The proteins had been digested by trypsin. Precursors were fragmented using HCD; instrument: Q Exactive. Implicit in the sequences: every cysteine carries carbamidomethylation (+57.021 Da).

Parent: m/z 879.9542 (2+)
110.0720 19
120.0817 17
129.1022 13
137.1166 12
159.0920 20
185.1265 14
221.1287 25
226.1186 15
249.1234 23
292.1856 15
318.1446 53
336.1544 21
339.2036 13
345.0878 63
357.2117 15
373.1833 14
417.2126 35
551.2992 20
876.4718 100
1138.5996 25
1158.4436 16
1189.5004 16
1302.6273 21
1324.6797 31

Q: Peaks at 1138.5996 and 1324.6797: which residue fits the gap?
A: The peaks are 186.0801 apart, matching tryptophan (W) with residue mass 186.0793.

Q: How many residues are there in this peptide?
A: Its length is 15 residues.

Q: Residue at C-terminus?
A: That is lysine (K).

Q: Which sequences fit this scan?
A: TFSVWYVPEVTGTHK(+8)
Conf.: confident

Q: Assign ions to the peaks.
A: [(876.4718, "y8"), (318.1446, "b3-H2O"), (417.2126, "b4-H2O"), (1324.6797, "y11"), (221.1287, "a2"), (1138.5996, "y10"), (249.1234, "b2"), (336.1544, "b3"), (159.0920, "W immonium"), (551.2992, "y5"), (110.0720, "H immonium"), (120.0817, "F immonium"), (292.1856, "y2"), (137.1166, "y1-H2O")]

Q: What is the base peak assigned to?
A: The peak at m/z 876.4718 is the ion y8, which here means the last 8 residues (PEVTGTHK), charge 1+.